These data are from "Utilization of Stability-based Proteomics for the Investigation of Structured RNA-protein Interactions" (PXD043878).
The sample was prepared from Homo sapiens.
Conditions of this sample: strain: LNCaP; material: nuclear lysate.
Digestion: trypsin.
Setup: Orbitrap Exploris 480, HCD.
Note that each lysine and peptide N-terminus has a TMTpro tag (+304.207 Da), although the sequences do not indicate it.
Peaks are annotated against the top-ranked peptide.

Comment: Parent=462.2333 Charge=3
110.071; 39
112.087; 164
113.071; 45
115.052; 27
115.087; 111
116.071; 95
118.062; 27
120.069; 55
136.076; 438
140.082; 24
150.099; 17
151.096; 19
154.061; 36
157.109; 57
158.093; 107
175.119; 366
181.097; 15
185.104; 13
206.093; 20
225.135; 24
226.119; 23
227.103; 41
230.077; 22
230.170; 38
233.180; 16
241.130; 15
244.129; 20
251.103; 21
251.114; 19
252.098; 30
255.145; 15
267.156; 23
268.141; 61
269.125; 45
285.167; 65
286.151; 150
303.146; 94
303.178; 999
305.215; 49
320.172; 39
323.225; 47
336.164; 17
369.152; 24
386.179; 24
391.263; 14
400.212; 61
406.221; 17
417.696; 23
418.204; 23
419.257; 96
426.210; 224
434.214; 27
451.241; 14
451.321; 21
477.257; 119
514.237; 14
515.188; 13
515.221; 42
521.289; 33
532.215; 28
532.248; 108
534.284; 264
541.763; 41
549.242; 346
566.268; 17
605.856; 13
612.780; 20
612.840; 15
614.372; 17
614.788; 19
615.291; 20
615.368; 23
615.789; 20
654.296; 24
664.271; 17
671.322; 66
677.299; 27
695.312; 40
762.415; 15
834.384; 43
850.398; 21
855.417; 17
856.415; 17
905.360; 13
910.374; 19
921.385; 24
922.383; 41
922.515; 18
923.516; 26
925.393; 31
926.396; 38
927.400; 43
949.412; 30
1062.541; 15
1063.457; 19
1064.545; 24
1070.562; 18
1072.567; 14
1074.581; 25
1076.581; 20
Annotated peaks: 175.119: y1+ +R, 303.178: y2+ +Q, 418.204: y3+ +D, 532.248: y4+ +N, 426.210: y6++ +YR, 419.257: b1+ +N, 534.284: b2+ +D, 541.763: b6++, 157.109: y1-H2O+, 158.093: y1-NH3+, 285.167: y2-H2O+, 286.151: y2-NH3+, 514.237: y4-H2O+, 515.221: y4-NH3+, 671.322: y5-NH3+, 336.164: y5-NH3++, 834.384: y6-NH3+, 417.696: y6-NH3++, 949.412: y7-NH3+, 391.263: a1+, 230.077: internal-ND, 320.172: internal-YR, 386.179: internal-RND, 434.214: internal-YRN, 549.242: internal-DYRN, 112.087: imm. R-NH3, 136.076: imm. Y, 305.215: whole tag
Sequence: NDYRNDQR [99%]
Modifications: only the fixed ones
Chemical formula: C50[13C]7H90N18[15N]2O20
Calculated monoisotopic mass: 1383.6816 Da
Cleavages seen: 6 of 7
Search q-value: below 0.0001
Protein: TATA-binding protein-associated factor 2N (TAF15, Q92804)
Species: Homo sapiens
Measured neutral mass: 1383.678 Da